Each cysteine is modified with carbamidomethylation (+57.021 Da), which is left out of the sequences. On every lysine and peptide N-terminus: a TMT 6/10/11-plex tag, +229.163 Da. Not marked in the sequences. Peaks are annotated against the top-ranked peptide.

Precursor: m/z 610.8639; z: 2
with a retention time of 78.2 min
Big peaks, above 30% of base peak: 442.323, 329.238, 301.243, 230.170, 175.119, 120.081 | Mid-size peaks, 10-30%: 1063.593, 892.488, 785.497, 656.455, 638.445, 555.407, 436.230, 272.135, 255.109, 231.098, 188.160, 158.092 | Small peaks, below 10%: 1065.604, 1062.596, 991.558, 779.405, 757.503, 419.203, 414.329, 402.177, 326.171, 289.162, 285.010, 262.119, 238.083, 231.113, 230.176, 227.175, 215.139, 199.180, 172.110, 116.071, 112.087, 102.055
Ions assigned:
| m/z | ion |
|---|---|
| 175.119 | y1 +R |
| 289.162 | y2 +N |
| 436.230 | y3 +F |
| 779.405 | y6 +LTE |
| 892.488 | y7 +I |
| 329.238 | b1 +V |
| 442.323 | b2 +I |
| 555.407 | b3 +L |
| 656.455 | b4 +T |
| 785.497 | b5 +E |
| 158.092 | y1-NH3 |
| 272.135 | y2-NH3 |
| 419.203 | y3-NH3 |
| 638.445 | b4-H2O |
| 301.243 | a1 |
| 414.329 | a2 |
| 757.503 | a5 |
| 199.180 | int. IL-CO |
| 215.139 | int. LT |
| 227.175 | int. IL |
| 231.098 | int. TE |
| 262.119 | int. FN |
| 102.055 | imm(E) |
| 112.087 | imm(R-NH3) |
| 120.081 | imm(F) |
| 230.170 | tag ion |
Likeliest peptide: VILTEFNR
Est. probability: 99%
Other contenders: none in contention
Chemical formula: C53[13C]4H94N13[15N]O15 | Theoretical neutral mass: 1219.7128 Da | Intensity explained: 83% | Bond coverage: 7 of 7 | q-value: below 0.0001 | Species: Drosophila melanogaster | Residues whose order the peaks leave open: none

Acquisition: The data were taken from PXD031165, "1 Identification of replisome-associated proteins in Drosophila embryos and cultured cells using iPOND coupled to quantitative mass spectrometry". Organism(s): Drosophila melanogaster. Sample conditions: material: whole embryos; time: 3-5 h after egg laying (post-MZT); extract: iPOND streptavidin pull-down of EdU-labelled nascent chromatin; multiplexed conditions: EdU pulse and thymidine chase replicates. Proteolysis: trypsin. Fragmentation: HCD.